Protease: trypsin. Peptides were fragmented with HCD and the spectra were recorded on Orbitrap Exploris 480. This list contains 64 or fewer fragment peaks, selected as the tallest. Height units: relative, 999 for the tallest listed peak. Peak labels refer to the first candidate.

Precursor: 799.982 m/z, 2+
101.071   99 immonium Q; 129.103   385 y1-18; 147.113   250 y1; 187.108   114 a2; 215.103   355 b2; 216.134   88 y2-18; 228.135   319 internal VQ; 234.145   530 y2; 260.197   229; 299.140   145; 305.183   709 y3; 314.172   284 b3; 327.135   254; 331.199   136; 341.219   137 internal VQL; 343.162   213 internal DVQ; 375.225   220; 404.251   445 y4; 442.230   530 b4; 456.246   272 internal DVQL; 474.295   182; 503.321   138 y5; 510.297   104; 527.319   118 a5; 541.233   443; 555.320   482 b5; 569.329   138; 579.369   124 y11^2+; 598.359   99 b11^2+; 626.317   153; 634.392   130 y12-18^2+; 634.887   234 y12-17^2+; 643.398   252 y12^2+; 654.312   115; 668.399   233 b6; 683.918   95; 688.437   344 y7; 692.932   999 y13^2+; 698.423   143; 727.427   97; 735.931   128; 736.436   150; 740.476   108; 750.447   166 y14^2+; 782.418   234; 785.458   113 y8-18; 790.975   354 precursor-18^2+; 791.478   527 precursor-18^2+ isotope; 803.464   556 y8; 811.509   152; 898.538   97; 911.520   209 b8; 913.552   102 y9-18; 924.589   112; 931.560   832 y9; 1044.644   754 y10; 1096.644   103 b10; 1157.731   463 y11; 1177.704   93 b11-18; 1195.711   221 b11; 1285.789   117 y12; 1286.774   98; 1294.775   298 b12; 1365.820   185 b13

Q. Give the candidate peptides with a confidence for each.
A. VDVQLLKDGKVVASK
Estimated probability: 99%

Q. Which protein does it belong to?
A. S-layer protein (slp, Q6M088, Methanococcus maripaludis), residues 310 to 324.

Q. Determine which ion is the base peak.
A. That peak, m/z 692.932, is y13^2+: the last 13 residues (VQLLKDGKVVASK), charge 2+.